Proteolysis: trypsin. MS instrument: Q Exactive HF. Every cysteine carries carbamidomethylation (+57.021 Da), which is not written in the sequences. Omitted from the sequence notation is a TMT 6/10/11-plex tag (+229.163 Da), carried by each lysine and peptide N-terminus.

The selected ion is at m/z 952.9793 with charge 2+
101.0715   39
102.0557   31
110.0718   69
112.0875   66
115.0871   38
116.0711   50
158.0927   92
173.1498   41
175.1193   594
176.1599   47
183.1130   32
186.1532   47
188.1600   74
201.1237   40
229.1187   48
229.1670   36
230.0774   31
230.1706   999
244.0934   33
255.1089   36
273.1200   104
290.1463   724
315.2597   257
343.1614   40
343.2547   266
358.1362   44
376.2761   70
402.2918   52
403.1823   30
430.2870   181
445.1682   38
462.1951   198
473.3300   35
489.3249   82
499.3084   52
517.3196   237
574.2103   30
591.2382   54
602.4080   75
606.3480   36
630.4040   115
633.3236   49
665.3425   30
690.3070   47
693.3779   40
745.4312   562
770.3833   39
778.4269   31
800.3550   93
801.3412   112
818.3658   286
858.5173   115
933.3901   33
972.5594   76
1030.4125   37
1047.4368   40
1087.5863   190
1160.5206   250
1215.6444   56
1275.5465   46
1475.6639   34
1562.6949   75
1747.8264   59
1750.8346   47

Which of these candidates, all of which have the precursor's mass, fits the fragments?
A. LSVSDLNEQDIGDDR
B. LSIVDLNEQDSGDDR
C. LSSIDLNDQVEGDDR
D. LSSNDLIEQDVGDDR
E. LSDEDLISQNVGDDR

C = LSSIDLNDQVEGDDR. Matched b and y ion counts: 11 for A, 7 for B, 21 for C, 10 for D and 7 for E.

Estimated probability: 0.99
Peak identities: 101.0715 is Imm-Q, 102.0557 is Imm-E, 112.0875 is Imm-R-NH3, 158.0927 is y1-NH3, 175.1193 is y1, 183.1130 is internal SI-H2O, 201.1237 is internal SI, 229.1187 is internal ID, 230.0774 is internal ND, 230.1706 is intact tag, 244.0934 is internal DQ, 273.1200 is y2-NH3, 290.1463 is y2, 315.2597 is a1, 343.1614 is internal DLN, 343.2547 is b1, 358.1362 is internal NDQ, 402.2918 is a2, 403.1823 is internal SSID, 430.2870 is b2, 445.1682 is y4-NH3, 462.1951 is y4, 489.3249 is a3, 499.3084 is b3-H2O, 517.3196 is b3, 574.2103 is y5-NH3, 591.2382 is y5, 602.4080 is a4, 630.4040 is b4, 690.3070 is y6, 745.4312 is b5, 800.3550 is y7-H2O, 801.3412 is y7-NH3, 818.3658 is y7, 858.5173 is b6, 933.3901 is y8, 972.5594 is b7, 1030.4125 is y9-NH3, 1047.4368 is y9, 1087.5863 is b8, 1160.5206 is y10, 1215.6444 is b9, 1275.5465 is y11, 1475.6639 is y13, 1562.6949 is y14